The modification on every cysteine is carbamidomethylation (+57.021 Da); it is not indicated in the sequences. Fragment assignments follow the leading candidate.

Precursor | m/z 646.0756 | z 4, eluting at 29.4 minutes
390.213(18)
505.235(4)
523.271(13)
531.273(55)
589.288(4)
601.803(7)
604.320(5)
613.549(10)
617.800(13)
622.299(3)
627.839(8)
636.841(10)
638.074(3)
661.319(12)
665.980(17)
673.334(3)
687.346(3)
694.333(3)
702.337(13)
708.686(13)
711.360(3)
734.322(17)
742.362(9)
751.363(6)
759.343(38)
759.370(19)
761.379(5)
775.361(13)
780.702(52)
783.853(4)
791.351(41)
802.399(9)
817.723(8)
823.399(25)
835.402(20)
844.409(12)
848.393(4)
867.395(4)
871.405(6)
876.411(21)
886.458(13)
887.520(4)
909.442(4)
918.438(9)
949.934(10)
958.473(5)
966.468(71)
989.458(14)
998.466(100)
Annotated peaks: y4 390.21, y5 +D 505.24, y7 +GV 661.32, y10^2+ +LRD 523.27, y14^2+ 734.32, y15^2+ +N 791.35, y17^2+ +GI 876.41, y18^2+ +F 949.93, y19^2+ +P 998.47, y19^3+ 665.98, y20^3+ +K 708.69, y22^3+ +TD 780.70, y23^3+ +K 823.40, y23^4+ 617.80, b13^2+ 711.36, y17-18^2+ 867.40, y19-18^2+ 989.46
Suggested sequence: IKTDKPFGINGSM[Dioxidation]DLRDGVDASGR, probability 85%
Mods: dioxidation on M13
Elemental formula: C107H177N33O39S
Precursor error: +5.1 ppm
Cleavages seen: 13 of 23
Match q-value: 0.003
Precursor neutral mass: 2580.273 Da

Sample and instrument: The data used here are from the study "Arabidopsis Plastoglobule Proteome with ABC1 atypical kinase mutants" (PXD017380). The origin of the sample is Arabidopsis thaliana. Sample conditions: strain: Col-0; time: 2.5 weeks growth; medium: soil, 16 hour photoperiod. Digestion of the proteins employed trypsin. Note that the instrument was Q Exactive.